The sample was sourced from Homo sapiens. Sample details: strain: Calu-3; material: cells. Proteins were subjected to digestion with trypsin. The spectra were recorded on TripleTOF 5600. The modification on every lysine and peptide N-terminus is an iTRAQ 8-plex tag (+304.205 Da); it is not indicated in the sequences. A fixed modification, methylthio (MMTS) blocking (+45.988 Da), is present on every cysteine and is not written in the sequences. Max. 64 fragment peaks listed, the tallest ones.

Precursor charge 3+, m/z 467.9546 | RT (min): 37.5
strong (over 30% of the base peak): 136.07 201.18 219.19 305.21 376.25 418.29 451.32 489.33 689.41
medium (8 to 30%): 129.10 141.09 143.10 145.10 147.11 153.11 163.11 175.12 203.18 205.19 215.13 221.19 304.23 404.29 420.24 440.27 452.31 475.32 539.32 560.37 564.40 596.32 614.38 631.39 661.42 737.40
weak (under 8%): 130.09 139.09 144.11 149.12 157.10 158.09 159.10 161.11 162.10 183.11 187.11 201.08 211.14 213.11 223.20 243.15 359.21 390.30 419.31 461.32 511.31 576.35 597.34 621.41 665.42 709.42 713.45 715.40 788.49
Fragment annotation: 136.07: imm. Y | 390.30: a1+ | 418.29: b1+ | 451.32: y1+ | 489.33: b2+ | 560.37: b3+ | 597.34: y2-NH3+ | 614.38: y2+ | 689.41: b4+ | 713.45: y3+ | 788.49: b5+
Candidate: LAAEVYK, 0.99
Elemental formula: C51[13C]14H108N14[15N]2O17 | Matched intensity: 33% | Backbone bonds with an ion: 6 of 6 | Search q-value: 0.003 | Protein: Afadin (AFDN, P55196) | Residues: 198-204 | Protein's organism: Homo sapiens | Observed mass: 1400.842 Da | Residues the ladder does not order: none